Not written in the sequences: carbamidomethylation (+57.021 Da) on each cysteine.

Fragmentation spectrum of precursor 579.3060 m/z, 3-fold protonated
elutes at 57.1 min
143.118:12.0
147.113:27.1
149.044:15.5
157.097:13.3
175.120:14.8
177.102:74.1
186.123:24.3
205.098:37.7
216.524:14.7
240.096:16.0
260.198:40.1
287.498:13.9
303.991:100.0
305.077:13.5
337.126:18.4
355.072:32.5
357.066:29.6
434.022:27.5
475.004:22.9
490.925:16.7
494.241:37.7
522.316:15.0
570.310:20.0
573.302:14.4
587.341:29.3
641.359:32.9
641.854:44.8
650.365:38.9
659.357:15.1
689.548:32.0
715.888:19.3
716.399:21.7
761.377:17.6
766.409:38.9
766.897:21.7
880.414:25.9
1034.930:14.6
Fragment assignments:
y1: 147.113
a2: 177.102
b2: 205.098
y2: 260.198
y10++: 522.316
y5-NH3: 570.310
precursor-H2O+++: 573.302
y5: 587.341
y12-H2O++: 641.359
y12-NH3++: 641.854
y12++: 650.365
y13++: 715.888
y14++: 766.409
Interpretation: GFTMQQASGIKPTELK, probable
PTMs: none; Chemical formula: C76H126N20O24S; Monoisotopic mass: 1734.8975 Da; Precursor mass error: -0.7 ppm; Share of listed intensity explained: 43%; Taxon: Danio rerio; Order not shown by the fragments: G1-F2, A7-K11, P12-E14

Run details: The biological source of the sample is Danio rerio. Experimental condition: material: photoreceptor outer segments (retina); genotype: bbs1 knockout; time: adult, 5 months; extract: sucrose gradient enriched outer segments. Protein cleavage by trypsin. Instrument: Q Exactive HF, HCD.